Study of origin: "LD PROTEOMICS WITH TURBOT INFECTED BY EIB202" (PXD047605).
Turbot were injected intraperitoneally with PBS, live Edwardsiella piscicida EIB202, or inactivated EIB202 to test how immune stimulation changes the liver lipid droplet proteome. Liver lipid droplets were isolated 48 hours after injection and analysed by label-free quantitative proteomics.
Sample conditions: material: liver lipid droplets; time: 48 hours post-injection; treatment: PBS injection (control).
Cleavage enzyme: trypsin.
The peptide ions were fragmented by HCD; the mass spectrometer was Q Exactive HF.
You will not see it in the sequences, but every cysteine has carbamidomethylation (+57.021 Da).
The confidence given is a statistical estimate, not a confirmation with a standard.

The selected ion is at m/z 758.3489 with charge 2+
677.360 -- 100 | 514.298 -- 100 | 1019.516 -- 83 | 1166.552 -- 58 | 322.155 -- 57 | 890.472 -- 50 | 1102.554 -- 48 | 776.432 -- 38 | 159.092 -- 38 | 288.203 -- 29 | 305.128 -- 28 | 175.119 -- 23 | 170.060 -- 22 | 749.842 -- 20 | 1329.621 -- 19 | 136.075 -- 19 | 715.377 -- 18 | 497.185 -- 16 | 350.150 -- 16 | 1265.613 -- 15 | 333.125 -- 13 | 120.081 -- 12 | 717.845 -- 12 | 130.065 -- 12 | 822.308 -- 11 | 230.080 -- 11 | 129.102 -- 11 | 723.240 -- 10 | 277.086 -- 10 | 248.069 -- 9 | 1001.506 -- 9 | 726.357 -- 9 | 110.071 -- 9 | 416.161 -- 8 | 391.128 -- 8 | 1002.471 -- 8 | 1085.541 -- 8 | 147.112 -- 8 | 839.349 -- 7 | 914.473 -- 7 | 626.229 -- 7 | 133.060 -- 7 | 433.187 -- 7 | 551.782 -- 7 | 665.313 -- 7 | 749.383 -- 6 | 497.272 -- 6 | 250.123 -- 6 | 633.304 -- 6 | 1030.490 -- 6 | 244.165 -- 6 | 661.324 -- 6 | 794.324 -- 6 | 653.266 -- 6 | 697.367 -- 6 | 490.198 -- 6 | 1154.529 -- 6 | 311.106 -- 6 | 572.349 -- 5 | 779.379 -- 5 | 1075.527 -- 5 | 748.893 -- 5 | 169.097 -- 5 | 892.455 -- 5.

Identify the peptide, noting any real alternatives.
1. WYM[Oxidation]ENVYPELR - confident

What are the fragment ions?
imm(Y) = 136.075 | imm(W) = 159.092 | y1 = 175.119 | int(M[Oxidation]E) = 277.086 | y2 = 288.203 | int(YM[Oxidation]) = 311.106 | a2 = 322.155 | b2 = 350.150 | int(M[Oxidation]EN) = 391.128 | b3-CH4SO = 433.187 | int(M[Oxidation]ENV) = 490.198 | b3 = 497.185 | y4-NH3 = 497.272 | y4 = 514.298 | b4 = 626.229 | y10++ = 665.313 | y5 = 677.360 | b5-NH3 = 723.240 | precursor-CH4SO++ = 726.357 | precursor-NH3++ = 749.842 | y6 = 776.432 | b6-NH3 = 822.308 | b6 = 839.349 | y7 = 890.472 | y8-H2O = 1001.506 | y8 = 1019.516 | y9-CH4SO = 1102.554 | y9 = 1166.552 | y10-CH4SO = 1265.613 | y10 = 1329.621

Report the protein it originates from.
Polypeptide N-acetylgalactosaminyltransferase (GALNT16, A0A8D3CT03), residues 416 to 426 (not unique: other genes encoding it, 2).

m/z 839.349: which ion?
m/z 839.349 corresponds to b6, i.e. the first 6 residues (WYMENV), charge 1+.